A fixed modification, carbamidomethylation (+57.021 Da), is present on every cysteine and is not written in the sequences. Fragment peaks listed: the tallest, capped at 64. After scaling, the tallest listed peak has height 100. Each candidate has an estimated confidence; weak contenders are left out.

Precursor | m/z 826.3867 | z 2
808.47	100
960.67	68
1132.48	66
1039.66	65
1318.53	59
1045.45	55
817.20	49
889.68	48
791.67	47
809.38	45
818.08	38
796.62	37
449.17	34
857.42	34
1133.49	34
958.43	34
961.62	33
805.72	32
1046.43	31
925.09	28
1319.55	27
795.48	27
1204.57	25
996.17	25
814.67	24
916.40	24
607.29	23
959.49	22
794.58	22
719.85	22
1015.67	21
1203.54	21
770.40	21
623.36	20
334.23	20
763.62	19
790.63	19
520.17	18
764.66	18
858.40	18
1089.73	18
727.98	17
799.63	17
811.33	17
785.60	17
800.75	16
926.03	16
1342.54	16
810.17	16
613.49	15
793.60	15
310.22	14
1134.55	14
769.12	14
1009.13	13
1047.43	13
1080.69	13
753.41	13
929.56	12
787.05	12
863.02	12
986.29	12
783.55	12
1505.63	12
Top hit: FWDASSTSM[+15.9949]SLLYK, probability 0.99
Elemental formula: C75H110N16O24S
Calculated monoisotopic mass: 1650.7600 Da
Cleavages seen: 10 of 13
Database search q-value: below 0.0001
Measured neutral mass: 1650.759 Da
Order not shown by the fragments: F1-W2, S10-L12
Peak annotations: 1132.48 = y_10+, 1318.53 = y_12+, 1045.45 = y_9+, 817.20 = precursor-H2O++, 449.17 = b_3+, 857.42 = y_7+, 1133.49 = y_10+ M+1, 958.43 = y_8+, 1046.43 = y_9+ M+1, 1319.55 = y_12+ M+1, 607.29 = b_5+, 959.49 = y_8+ M+1, 1203.54 = y_11+, 770.40 = y_6+, 623.36 = y_5+, 334.23 = b_2+, 520.17 = b_4+, 858.40 = y_7+ M+1, 1342.54 = b_12+, 310.22 = y_2+, 1505.63 = b_13+

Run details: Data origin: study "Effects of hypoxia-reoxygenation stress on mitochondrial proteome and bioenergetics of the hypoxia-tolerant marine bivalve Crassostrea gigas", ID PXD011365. Species of origin: Magallana gigas. Conditions of this sample: material: gill mitochondria; extract: phosphoprotein-enriched mitochondrial proteins. Protein digestion was performed with trypsin. Fragments were measured at unit resolution, so match them within 0.5 m/z.